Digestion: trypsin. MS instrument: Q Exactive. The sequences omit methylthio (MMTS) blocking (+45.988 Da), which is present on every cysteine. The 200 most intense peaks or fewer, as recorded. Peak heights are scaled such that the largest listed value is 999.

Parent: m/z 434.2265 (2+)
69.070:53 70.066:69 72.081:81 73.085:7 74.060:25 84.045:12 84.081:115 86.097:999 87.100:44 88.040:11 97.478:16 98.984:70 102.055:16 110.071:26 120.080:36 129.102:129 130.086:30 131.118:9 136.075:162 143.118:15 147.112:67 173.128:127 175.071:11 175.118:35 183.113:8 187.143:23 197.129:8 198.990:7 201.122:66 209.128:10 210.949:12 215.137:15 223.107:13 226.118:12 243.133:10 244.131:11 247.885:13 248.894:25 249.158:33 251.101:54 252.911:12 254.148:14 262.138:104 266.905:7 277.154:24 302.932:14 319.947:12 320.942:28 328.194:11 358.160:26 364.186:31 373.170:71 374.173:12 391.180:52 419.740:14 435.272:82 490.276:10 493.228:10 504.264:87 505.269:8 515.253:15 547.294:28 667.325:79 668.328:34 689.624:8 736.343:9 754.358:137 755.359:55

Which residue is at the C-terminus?
Lysine (K)

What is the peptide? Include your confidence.
ISYLEDK - very high, 99%

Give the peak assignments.
84.045 -> Imm-E-H2O; 84.081 -> Imm-K-NH3; 86.097 -> Imm-L/I; 87.100 -> Imm-L/I 13C; 88.040 -> Imm-D; 102.055 -> Imm-E; 129.102 -> y1-H2O; 130.086 -> y1-NH3; 136.075 -> Imm-Y; 147.112 -> y1; 173.128 -> a2; 183.113 -> b2-H2O; 201.122 -> b2; 215.137 -> internal LE-CO; 223.107 -> internal SY-CO; 243.133 -> internal LE; 244.131 -> y2-H2O; 249.158 -> internal YL-CO; 251.101 -> internal SY; 262.138 -> y2; 277.154 -> internal YL; 358.160 -> internal LED; 364.186 -> b3; 373.170 -> y3-H2O; 374.173 -> y3-H2O 13C; 391.180 -> y3; 493.228 -> internal SYLE; 504.264 -> y4; 505.269 -> y4 13C; 667.325 -> y5; 668.328 -> y5 13C; 736.343 -> y6-H2O; 754.358 -> y6; 755.359 -> y6 13C